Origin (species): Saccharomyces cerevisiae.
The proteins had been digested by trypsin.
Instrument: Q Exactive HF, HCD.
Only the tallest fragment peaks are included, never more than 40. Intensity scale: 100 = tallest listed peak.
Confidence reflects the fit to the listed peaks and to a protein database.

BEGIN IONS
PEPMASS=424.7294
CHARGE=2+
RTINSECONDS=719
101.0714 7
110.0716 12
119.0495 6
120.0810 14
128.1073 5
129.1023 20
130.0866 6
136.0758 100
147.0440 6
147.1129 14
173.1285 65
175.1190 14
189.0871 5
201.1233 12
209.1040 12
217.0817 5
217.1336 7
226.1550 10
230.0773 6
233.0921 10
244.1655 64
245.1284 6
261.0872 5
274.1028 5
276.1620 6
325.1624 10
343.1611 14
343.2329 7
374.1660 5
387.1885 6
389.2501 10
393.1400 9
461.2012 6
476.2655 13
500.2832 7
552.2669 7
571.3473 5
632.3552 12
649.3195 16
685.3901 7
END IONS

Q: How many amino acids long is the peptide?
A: 7 residues.

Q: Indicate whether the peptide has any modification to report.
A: Negative.

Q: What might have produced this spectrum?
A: YNDIVPK (high)

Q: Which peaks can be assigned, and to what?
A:
129.10: y1-H2O
130.09: y1-NH3
136.08: Imm-Y
147.11: y1
226.16: y2-H2O
244.17: y2
261.09: b2-NH3
343.16: internal NDI
343.23: y3
393.14: b3
571.35: y5
685.39: y6